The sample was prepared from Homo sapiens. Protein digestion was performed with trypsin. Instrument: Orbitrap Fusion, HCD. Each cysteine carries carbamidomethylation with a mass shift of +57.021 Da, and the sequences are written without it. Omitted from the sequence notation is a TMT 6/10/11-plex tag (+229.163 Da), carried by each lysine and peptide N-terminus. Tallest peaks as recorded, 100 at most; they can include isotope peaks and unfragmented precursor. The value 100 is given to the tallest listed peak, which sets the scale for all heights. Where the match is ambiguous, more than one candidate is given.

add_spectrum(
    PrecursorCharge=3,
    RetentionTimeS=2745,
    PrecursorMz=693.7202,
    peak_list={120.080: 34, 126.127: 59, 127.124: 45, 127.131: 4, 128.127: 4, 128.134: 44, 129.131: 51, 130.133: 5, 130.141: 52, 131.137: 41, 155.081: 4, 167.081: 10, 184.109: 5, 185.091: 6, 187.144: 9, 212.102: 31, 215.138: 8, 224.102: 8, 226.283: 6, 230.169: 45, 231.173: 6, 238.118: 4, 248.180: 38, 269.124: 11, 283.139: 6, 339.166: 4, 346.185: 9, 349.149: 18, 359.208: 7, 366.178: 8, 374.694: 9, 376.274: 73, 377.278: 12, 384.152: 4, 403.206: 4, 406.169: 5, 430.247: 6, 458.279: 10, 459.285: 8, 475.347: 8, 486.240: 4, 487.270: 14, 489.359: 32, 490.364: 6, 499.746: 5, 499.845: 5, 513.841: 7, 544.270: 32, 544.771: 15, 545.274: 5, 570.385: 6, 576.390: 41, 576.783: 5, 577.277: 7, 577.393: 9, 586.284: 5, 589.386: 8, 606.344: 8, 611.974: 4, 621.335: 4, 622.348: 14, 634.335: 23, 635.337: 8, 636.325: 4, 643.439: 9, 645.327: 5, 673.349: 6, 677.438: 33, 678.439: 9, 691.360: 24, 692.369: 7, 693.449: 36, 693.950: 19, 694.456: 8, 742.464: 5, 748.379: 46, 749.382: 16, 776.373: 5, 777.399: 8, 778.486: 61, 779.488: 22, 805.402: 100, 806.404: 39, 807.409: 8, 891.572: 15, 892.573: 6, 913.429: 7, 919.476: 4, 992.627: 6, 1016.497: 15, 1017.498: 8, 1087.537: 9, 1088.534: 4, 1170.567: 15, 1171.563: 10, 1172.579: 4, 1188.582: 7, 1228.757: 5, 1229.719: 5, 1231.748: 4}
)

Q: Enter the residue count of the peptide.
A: Length: 17 residues.

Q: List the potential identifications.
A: EAGFGGGPNATITTSLK
Certainty: 99%

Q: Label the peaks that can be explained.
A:
F immonium 120.080
reporter 126.127
reporter 127.124
reporter 127.131
reporter 128.127
reporter 128.134
reporter 129.131
reporter 130.133
reporter 130.141
reporter 131.137
internal GP 155.081
internal PN-CO 184.109
internal TI-CO 187.144
internal PN 212.102
internal TI 215.138
whole tag 230.169
whole tag iso1 231.173
internal GPN 269.124
internal PNA 283.139
b1 359.208
y1 376.274
y1 iso1 377.278
b2 430.247
b3 487.270
y2 489.359
y2 iso1 490.364
y3 576.390
y3 iso1 577.393
a4 606.344
b4 634.335
b4 iso1 635.337
b5-H2O 673.349
y4 677.438
y4 iso1 678.439
b5 691.360
b5 iso1 692.369
b6 748.379
b6 iso1 749.382
y5 778.486
y5 iso1 779.488
b7 805.402
b7 iso1 806.404
b7 iso2 807.409
y6 891.572
y6 iso1 892.573
b9 1016.497
b9 iso1 1017.498
b10 1087.537
b10 iso1 1088.534
b11-H2O 1170.567
b11-H2O iso1 1171.563
b11 1188.582

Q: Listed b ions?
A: b1, b2, b3, b4, b5, b6, b7, b9, b10 and b11.